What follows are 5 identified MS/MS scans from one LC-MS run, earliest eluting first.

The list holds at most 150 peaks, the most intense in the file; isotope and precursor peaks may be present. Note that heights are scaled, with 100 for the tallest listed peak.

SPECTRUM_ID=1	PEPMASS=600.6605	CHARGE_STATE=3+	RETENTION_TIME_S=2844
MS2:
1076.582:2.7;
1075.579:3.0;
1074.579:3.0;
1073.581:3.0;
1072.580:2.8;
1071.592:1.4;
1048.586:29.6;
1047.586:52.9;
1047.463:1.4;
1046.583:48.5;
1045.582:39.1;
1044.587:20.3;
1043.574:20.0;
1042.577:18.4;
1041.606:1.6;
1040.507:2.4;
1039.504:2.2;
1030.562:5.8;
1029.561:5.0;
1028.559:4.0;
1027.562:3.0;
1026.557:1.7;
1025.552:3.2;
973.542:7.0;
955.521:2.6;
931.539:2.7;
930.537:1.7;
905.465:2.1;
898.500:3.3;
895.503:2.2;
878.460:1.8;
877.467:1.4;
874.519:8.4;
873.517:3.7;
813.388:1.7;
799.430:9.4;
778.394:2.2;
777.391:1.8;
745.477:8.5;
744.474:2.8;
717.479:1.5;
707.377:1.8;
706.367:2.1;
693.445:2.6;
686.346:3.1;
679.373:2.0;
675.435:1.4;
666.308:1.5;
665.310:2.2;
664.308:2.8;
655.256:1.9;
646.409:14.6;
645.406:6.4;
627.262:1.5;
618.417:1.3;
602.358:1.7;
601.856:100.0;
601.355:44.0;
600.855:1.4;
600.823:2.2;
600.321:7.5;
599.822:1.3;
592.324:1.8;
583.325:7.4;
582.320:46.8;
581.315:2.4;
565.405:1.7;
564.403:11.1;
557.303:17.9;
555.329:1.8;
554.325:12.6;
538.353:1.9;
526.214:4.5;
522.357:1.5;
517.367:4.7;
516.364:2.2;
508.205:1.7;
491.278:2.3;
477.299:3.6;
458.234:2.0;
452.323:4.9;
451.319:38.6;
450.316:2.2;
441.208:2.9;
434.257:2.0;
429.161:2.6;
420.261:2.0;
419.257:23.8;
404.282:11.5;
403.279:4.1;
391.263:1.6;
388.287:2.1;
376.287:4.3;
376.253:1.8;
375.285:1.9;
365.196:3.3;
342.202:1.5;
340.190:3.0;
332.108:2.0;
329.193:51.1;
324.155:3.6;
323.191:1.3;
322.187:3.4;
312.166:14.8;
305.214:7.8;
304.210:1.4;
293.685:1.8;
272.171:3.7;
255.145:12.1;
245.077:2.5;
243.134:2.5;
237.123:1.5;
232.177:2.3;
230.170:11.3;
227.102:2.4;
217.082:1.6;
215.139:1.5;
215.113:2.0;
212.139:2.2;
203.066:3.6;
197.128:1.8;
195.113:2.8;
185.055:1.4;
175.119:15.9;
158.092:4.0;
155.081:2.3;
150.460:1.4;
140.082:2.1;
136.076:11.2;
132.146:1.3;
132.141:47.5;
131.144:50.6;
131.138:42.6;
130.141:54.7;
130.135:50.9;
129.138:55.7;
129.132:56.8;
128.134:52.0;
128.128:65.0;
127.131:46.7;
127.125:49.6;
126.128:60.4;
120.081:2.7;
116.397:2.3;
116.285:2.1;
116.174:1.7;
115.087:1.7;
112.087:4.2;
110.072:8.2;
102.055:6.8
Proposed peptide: [+304.2071]-NYPPESDEIK[+304.2071]
Match confidence: 0.99
Mass error: -0.1 ppm
Residues the ladder does not order: P4-E5, S6-D7
Explained peaks: E immonium (102.055), reporter (126.128), reporter (127.125), reporter (127.131), reporter (128.128), reporter (128.134), reporter (129.132), reporter (129.138), reporter (130.135), reporter (130.141), reporter (131.138), reporter (131.144), reporter (132.141), reporter (132.146), Y immonium (136.076), tag ion (305.214), internal PPE (324.155), internal ESD (332.108), a1 (391.263), b1 (419.257), b1 isotope (420.261), internal PESD (429.161), y1 (451.319), y1 isotope (452.323), internal PPESD (526.214), a2 (554.325), a2 isotope (555.329), y2 (564.403), y2 isotope (565.405), b2 (582.320), b2 isotope (583.325), internal PPESDE (655.256), y3-18 (675.435), b3 (679.373), y3 (693.445), a5 (877.467), y5 (895.503), b5 (905.465)

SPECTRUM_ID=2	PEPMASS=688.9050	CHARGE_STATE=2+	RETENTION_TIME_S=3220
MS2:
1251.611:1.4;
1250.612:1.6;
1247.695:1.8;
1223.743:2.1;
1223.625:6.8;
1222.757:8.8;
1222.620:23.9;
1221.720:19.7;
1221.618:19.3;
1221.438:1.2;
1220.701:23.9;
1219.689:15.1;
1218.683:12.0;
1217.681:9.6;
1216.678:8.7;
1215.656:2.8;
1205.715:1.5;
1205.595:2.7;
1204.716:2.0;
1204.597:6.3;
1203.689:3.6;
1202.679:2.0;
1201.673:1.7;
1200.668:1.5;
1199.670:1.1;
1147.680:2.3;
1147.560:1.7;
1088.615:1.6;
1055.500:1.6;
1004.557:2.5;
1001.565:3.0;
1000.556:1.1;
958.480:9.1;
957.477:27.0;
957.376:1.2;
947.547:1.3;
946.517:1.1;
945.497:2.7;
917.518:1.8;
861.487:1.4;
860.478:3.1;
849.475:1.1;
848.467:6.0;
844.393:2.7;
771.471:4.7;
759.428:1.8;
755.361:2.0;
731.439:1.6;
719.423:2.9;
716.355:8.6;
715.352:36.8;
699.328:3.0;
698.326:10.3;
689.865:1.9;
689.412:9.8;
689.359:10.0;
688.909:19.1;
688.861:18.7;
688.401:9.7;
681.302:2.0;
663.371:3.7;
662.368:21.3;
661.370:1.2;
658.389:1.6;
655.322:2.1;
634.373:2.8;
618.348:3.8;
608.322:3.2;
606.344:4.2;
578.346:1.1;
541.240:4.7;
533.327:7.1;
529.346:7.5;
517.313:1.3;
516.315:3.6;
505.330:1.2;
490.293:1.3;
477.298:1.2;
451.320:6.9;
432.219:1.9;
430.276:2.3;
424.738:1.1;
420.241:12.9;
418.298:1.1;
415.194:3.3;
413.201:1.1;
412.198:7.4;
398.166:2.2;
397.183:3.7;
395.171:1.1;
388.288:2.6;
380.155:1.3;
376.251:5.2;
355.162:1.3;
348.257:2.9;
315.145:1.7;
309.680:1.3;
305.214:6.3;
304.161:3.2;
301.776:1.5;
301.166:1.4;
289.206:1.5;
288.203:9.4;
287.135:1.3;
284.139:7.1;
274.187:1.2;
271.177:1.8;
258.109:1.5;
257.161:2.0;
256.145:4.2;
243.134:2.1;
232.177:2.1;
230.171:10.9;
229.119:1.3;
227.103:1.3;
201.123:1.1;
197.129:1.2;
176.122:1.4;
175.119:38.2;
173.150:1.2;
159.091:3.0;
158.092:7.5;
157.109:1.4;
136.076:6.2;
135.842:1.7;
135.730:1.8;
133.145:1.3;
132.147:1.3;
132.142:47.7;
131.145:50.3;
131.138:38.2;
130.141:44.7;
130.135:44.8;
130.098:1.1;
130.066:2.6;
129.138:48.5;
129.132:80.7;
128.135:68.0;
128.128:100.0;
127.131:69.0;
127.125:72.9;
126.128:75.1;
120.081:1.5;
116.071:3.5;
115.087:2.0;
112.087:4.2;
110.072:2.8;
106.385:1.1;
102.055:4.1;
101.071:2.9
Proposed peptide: [+304.2071]-ATEIEVGVVR
Match confidence: 0.99
Mass error: -3.0 ppm
Residues the ladder does not order: none
Explained peaks: E immonium (102.055), R-17 immonium (112.087), reporter (126.128), reporter (127.125), reporter (127.131), reporter (128.128), reporter (128.135), reporter (129.132), reporter (129.138), reporter (130.135), reporter (130.141), reporter (131.138), reporter (131.145), reporter (132.142), reporter (132.147), reporter (133.145), y1-18 (157.109), y1-17 (158.092), y1 (175.119), y1 isotope (176.122), y2-17 (257.161), y2 (274.187), tag ion (305.214), a1 (348.257), b1 (376.251), y4 (430.276), b2 (477.298), y5 (529.346), a3 (578.346), b3 (606.344), y6 (658.389), prec^2 (688.909), prec^2 isotope (689.412), b4 (719.423), y7 (771.471), b5 (848.467), b5 isotope (849.475), b6 (947.547), y9 (1001.565), b7 (1004.557), b9 (1202.679)

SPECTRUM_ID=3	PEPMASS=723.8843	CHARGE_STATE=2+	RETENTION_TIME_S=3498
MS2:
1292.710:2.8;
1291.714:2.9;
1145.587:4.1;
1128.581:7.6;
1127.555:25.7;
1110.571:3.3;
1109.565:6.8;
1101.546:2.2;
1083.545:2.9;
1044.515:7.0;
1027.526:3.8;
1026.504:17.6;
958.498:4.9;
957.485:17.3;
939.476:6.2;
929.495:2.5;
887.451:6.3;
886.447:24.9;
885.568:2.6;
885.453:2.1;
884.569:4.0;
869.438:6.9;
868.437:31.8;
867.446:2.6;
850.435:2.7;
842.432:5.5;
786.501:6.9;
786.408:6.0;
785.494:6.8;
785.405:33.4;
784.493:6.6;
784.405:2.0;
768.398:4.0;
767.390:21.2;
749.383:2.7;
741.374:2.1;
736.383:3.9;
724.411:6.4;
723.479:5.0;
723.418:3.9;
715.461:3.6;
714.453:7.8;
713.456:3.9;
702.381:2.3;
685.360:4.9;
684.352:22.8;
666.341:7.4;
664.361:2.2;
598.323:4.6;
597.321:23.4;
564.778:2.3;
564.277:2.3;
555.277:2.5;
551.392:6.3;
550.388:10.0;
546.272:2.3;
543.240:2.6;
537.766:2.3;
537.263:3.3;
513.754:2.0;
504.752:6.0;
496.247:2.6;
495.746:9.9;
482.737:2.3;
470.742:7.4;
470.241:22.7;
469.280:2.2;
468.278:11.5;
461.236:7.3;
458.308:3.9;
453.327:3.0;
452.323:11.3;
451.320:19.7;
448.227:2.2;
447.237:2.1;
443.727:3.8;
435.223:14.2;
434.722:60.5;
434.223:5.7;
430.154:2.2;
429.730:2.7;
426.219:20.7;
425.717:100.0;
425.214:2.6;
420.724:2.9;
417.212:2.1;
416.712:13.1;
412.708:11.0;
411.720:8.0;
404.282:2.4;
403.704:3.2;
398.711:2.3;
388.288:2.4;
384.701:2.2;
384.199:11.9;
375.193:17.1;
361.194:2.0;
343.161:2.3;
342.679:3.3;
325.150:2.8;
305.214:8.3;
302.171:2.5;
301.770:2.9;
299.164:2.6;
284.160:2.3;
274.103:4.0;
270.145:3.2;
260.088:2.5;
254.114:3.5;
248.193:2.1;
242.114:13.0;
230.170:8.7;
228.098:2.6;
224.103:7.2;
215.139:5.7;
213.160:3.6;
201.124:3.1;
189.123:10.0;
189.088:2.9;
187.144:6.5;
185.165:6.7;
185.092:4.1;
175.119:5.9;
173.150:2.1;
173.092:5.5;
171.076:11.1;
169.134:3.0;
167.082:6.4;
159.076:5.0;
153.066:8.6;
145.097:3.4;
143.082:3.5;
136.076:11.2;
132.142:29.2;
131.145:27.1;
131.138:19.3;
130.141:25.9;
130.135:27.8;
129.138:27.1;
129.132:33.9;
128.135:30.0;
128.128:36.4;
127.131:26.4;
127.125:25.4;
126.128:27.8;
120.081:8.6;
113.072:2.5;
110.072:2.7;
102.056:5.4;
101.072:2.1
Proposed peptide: [+304.2071]-YESTTASTLVA
Match confidence: 0.99
Mass error: -2.3 ppm
Residues the ladder does not order: T8-L9, V10-A11
Explained peaks: E immonium (102.056), reporter (126.128), reporter (127.125), reporter (127.131), reporter (128.128), reporter (128.135), reporter (129.132), reporter (129.138), reporter (130.135), reporter (130.141), reporter (131.138), reporter (131.145), reporter (132.142), Y immonium (136.076), y2 (189.123), internal STL-18 (284.160), internal STL (302.171), tag ion (305.214), b1 (468.278), b1 isotope (469.280), b2 (597.321), b2 isotope (598.323), b3-18 (666.341), b3 (684.352), b3 isotope (685.360), b4-18 (767.390), b4-18 isotope (768.398), b4 (785.405), b4 isotope (786.408), b5-18 (868.437), b5-18 isotope (869.438), b5 (886.447), b5 isotope (887.451), a6 (929.495), b6-18 (939.476), b6 (957.485), b7-18 (1026.504), b7 (1044.515), b8-18 (1127.555)

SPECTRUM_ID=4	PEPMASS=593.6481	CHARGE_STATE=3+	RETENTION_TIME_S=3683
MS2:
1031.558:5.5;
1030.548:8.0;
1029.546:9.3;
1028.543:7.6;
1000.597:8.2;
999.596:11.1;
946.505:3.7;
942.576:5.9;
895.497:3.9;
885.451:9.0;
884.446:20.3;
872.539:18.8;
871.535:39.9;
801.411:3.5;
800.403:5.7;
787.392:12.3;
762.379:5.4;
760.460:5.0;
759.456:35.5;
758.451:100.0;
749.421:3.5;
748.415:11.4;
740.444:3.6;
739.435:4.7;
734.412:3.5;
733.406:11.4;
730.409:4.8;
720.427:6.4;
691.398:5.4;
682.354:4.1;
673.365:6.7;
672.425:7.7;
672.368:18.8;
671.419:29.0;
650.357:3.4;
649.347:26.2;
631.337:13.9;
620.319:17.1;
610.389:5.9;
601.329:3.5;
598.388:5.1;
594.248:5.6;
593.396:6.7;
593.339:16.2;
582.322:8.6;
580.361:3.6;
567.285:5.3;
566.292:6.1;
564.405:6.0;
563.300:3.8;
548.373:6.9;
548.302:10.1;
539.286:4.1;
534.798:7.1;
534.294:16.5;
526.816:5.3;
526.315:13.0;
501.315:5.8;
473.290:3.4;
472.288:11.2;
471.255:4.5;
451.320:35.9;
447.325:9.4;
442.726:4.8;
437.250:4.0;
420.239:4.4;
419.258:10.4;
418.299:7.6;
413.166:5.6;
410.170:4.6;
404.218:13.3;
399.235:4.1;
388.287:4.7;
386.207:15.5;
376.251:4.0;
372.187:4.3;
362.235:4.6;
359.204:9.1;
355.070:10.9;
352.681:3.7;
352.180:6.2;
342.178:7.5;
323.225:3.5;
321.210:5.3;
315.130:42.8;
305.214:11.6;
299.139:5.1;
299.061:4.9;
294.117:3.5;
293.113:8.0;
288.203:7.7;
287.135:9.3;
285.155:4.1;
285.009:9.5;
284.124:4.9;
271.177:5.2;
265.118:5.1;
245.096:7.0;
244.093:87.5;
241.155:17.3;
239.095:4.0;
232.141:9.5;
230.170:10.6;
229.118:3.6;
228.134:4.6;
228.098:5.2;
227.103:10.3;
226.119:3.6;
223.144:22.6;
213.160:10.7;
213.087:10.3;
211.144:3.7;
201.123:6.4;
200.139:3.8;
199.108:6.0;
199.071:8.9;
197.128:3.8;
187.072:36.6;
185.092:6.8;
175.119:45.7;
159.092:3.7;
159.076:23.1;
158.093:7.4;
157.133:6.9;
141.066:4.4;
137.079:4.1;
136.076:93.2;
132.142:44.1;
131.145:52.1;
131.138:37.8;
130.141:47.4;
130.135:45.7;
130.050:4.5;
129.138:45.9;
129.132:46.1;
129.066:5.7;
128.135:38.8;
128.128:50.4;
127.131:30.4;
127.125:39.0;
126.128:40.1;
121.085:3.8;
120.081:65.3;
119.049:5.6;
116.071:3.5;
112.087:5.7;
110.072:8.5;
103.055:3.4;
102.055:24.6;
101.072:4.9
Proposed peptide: [+304.2071]-GGETVFPDAEIPSR
Match confidence: 0.99
Mass error: +3.0 ppm
Residues the ladder does not order: P12-S13
Explained peaks: E immonium (102.055), R-17 immonium (112.087), F immonium (120.081), F immonium isotope (121.085), reporter (126.128), reporter (127.125), reporter (127.131), reporter (128.128), reporter (128.135), reporter (129.132), reporter (129.138), reporter (130.135), reporter (130.141), reporter (131.138), reporter (131.145), reporter (132.142), y1-17 (158.093), y1 (175.119), y4-17^2 (228.134), internal PDA (284.124), tag ion (305.214), y3-17 (342.178), y3 (359.204), b1 (362.235), internal PDAE (413.166), b2 (419.258), y8^2 (442.726), y4 (472.288), y4 isotope (473.290), b3 (548.302), y5 (601.329), b4-18 (631.337), b4 (649.347), y6 (672.368), y6 isotope (673.365), b5-18 (730.409), b5 (748.415), b5 isotope (749.421), y7 (787.392), y8 (884.446), y8 isotope (885.451)

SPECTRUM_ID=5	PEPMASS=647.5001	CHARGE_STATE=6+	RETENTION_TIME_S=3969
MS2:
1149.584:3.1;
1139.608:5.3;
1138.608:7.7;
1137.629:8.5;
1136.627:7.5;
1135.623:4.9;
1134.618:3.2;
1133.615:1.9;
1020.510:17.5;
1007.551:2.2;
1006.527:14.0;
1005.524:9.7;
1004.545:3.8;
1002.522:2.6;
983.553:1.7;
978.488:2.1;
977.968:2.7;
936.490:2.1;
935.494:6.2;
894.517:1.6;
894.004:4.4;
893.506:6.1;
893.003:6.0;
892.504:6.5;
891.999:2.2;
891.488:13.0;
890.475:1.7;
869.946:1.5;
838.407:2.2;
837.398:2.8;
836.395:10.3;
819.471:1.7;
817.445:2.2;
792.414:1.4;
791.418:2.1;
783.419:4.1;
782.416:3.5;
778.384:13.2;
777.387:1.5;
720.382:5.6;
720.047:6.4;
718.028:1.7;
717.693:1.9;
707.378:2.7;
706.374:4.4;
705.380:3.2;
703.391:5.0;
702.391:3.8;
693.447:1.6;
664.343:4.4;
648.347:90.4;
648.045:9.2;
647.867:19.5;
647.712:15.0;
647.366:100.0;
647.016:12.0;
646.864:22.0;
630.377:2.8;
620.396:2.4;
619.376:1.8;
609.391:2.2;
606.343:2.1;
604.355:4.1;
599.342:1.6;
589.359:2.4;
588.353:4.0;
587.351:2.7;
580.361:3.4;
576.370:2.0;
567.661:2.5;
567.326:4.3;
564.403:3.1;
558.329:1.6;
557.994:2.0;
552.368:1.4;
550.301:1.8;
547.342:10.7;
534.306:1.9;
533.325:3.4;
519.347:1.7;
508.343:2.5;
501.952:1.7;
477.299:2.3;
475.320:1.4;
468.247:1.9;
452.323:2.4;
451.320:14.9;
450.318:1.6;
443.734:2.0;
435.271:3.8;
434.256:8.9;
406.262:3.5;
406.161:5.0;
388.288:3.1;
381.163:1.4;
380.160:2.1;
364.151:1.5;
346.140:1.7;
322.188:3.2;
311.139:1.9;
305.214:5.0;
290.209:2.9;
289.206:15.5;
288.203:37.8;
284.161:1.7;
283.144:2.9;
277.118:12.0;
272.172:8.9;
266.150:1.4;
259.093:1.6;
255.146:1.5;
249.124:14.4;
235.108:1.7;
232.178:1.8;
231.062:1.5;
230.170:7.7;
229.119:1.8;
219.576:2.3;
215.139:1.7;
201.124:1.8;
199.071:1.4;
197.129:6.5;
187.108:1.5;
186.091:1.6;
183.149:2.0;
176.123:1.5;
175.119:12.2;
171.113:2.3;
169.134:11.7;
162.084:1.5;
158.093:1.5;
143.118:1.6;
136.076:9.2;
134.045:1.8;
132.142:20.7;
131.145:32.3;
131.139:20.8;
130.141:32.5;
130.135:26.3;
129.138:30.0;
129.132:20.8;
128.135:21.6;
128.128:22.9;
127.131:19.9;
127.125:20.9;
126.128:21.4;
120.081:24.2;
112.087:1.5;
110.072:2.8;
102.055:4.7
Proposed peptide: [+304.2071]-TAEDDVPVSTTIPVPVSESVVEHDHPEEEK[+304.2071]
Match confidence: 0.90
Mass error: +0.3 ppm
Source protein: Dehydrin COR47 (COR47, P31168)
Residues: 154-183
Residues the ladder does not order: V6-V14, P15-V16, S17-H25, P26-E28
Explained peaks: E immonium (102.055), H immonium (110.072), reporter (126.128), reporter (127.125), reporter (127.131), reporter (128.128), reporter (128.135), reporter (129.132), reporter (129.138), reporter (130.135), reporter (130.141), reporter (131.139), reporter (131.145), reporter (132.142), tag ion (305.214), b1 (406.262), y1 (451.320), y1 isotope (452.323), b2 (477.299), y2 (580.361), b3 (606.343), y16^3 (717.693), y16^3 isotope (718.028), b5 (836.395), b5 isotope (837.398), b5 2nd isotope (838.407), y5 (935.494), y5 isotope (936.490), y14^2 (977.968)

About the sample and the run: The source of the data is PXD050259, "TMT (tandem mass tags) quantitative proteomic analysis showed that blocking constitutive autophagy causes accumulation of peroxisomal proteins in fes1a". Sample origin: Arabidopsis thaliana. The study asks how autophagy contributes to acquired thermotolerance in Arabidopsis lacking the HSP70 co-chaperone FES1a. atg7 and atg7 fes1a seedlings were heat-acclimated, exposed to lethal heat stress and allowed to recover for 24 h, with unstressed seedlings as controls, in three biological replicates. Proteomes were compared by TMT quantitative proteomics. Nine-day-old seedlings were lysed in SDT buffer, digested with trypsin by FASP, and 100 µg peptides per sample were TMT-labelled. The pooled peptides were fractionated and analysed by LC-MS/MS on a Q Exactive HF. Sample details: material: seedlings; medium: MS solid medium. The digestion used trypsin. The peptide ions were fragmented by HCD; the mass spectrometer was Q Exactive HF.